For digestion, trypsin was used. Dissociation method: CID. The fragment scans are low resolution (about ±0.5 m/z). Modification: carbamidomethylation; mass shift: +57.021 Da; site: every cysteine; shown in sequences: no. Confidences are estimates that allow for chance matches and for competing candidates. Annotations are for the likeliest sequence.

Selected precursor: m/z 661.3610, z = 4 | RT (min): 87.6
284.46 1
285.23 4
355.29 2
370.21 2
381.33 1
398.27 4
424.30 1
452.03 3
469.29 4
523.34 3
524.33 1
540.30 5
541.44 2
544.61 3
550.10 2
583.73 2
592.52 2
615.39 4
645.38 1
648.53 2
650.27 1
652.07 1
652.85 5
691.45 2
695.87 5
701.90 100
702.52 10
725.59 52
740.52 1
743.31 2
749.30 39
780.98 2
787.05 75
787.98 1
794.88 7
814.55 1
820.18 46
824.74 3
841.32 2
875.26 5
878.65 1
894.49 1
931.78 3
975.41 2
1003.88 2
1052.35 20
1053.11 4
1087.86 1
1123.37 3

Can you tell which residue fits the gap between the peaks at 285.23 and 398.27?
The gap is 113.04, which matches leucine or isoleucine (L/I), residue mass 113.08.

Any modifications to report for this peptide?
No, none to report.

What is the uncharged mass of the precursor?
Multiplying (m/z − 1.00728) by 4 gives a neutral mass of 2641.415 Da.

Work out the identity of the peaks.
701.90 = y19³⁺, 787.05 = y22³⁺, 725.59 = y20³⁺, 820.18 = y23³⁺, 749.30 = y21³⁺, 1052.35 = y19²⁺, 875.26 = y15²⁺, 540.30 = b6, 615.39 = b13²⁺, 285.23 = b3, 398.27 = b4, 469.29 = b5, 824.74 = y14²⁺, 931.78 = y16²⁺, 523.34 = b6-NH3, 1123.37 = y21²⁺, 541.44 = b6 iso1, 524.33 = b6-NH3 iso1

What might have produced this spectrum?
GQVLAAPGSITPHTEFKAEVYVLSK - very strong, 99%

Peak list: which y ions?
y14, y15, y16, y19, y20, y21, y22 and y23.

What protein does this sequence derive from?
Elongation factor Tu (tuf, A6QEK0), residues 290 to 314.

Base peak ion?
The peak at m/z 701.90 comes from y19³⁺, that is, the last 19 residues (PGSITPHTEFKAEVYVLSK), charge 3+.